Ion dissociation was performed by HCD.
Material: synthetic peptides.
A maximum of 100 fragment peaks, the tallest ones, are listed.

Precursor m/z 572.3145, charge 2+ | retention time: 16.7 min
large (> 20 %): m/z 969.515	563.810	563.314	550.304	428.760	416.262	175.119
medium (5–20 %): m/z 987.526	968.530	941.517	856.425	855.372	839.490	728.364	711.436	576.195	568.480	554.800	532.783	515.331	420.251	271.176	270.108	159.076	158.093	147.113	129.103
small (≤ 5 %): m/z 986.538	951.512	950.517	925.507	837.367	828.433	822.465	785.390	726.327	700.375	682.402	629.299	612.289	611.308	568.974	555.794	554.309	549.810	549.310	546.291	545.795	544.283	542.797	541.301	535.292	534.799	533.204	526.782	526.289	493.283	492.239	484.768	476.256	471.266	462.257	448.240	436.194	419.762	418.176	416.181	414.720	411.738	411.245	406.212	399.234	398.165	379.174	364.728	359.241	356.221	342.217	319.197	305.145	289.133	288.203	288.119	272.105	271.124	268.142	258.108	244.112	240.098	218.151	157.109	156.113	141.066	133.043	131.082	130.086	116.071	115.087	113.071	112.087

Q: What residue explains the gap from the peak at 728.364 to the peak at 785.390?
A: The two peaks differ by 57.026; this matches glycine (G), residue mass 57.021.

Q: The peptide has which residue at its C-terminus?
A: R, arginine.

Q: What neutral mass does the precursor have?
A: The neutral mass is 1142.614 Da, from (m/z − 1.00728) × 2.

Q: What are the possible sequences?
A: GTEQRGVGALR
Posterior probability: 99%

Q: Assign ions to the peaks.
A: 428.760 [y8 2+], 563.314 [prec-H2O 2+], 175.119 [y1], 969.515 [b10], 416.262 [y4], 856.425 [b9], 941.517 [a10], 271.176 [y2-NH3], 839.490 [y8-NH3], 158.093 [y1-NH3], 968.530 [y9-NH3], 270.108 [b3-H2O], 420.251 [y8-NH3 2+], 159.076 [b2], 728.364 [b7], 515.331 [y5], 288.203 [y2], 131.082 [a2], 399.234 [y4-NH3], 785.390 [b8], 828.433 [a9], 476.256 [b10-H2O 2+], 484.768 [y9-NH3 2+], 141.066 [b2-H2O], 112.087 [imm(R-NH3)], 240.098 [int EQ-H2O], 700.375 [a7], 493.283 [y9 2+], 535.292 [y10-NH3 2+], 359.241 [y3], 364.728 [y7 2+], 258.108 [int EQ], 342.217 [y3-NH3], 356.221 [y7-NH3 2+], 629.299 [b6], 157.109 [y1-H2O], 398.165 [b4-H2O], 288.119 [b3], 534.799 [y10-H2O 2+], 416.181 [b4]